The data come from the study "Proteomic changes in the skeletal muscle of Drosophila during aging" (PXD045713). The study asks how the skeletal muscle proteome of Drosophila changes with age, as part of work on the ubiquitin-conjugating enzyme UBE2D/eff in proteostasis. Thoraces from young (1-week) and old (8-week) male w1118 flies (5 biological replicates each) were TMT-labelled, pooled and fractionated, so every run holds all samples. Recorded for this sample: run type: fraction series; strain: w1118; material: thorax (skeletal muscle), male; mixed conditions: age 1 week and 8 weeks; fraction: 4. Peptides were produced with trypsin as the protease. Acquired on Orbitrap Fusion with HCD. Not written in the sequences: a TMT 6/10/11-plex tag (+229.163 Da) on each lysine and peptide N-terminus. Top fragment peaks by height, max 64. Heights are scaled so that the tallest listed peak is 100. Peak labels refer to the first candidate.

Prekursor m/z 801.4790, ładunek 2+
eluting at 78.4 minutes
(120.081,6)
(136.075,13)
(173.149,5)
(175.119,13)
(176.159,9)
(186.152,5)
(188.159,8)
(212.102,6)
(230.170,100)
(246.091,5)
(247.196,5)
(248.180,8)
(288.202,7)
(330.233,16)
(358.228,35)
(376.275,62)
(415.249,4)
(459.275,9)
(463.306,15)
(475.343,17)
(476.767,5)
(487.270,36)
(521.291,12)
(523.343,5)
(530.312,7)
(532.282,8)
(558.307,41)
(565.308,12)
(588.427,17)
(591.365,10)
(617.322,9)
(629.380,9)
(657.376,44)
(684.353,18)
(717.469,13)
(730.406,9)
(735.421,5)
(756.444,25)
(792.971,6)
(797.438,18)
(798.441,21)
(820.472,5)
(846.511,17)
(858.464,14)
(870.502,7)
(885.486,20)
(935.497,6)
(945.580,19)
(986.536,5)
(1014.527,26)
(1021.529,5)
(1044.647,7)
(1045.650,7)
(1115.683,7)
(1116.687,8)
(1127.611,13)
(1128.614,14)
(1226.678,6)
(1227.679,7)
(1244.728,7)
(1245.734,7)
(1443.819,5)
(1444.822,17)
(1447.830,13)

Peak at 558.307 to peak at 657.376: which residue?
A gap of 99.069 fits valine (V), residue mass 99.068.

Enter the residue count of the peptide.
The peptide has 10 residues.

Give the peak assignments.
y1 376.275
y2 475.343
y3 588.427
y4 717.469
y5 846.511
y6 945.580
y7 1044.647
y8 1115.683
y9 1244.728
b1 358.228
b2 487.270
b3 558.307
b4 657.376
b5 756.444
b6 885.486
b7 1014.527
b8 1127.611
b9 1226.678
y5-NH3++ 415.249
a1 330.233
a2 459.275
a3 530.312
a4 629.380
a7 986.536
prec-NH3++ 792.971
tag ion 230.170
y7 iso1 1045.650
y8 iso1 1116.687
b8 iso1 1128.614
b9 iso1 1227.679
y9 iso1 1245.734

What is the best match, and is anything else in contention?
QEAVVEELVK
P(correct): 99%
Runners-up: n/a

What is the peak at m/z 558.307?
At m/z 558.307: b3, corresponding to the first 3 residues (QEA), charge 1+.